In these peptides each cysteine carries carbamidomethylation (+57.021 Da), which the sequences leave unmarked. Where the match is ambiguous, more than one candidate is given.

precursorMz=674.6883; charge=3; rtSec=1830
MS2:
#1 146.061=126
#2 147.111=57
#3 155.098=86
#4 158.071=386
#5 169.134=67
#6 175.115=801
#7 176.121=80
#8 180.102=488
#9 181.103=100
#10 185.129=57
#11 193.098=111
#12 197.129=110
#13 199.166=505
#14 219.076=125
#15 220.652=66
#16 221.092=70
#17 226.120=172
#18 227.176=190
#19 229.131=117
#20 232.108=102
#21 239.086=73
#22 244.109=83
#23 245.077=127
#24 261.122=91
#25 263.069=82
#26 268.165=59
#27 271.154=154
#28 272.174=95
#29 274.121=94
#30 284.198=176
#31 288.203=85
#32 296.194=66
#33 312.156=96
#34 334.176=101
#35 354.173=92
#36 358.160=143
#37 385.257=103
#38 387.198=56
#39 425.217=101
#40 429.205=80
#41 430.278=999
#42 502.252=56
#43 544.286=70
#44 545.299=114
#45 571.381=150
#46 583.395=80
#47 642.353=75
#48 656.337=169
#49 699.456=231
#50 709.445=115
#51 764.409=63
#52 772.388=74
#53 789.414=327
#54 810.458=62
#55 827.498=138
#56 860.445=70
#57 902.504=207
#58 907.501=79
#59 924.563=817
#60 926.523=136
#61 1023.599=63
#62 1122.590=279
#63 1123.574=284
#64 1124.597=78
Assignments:
924.563,y8
175.115,y1
699.456,y6
571.381,y5
827.498,y7
197.129,b2-CH4SO
261.122,b2
288.203,y2
176.121,y1 iso1
Likeliest peptide: IM[Oxidation]DSFKNM[Oxidation]VPQQALVIR
Reliability: strong, 90%
PTMs: oxidation on M2 and oxidation on M8
Molecular formula: C88H148N24O26S2
Precursor error: -0.4 ppm
Share of listed intensity explained: 24%
Protein: Sodium/potassium-transporting ATPase subunit alpha-2 (Atp1a2, Q6PIE5)
Location: 155-171
Neutral mass: 2021.043 Da
Residues the ladder does not order: I1-M2, D3-V9, A13-V15

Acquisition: Taxon: Mus musculus. Sample details: strain: C57BL/6J; material: brain extracellular vesicles. Protease used: trypsin. MS used: Q Exactive HF.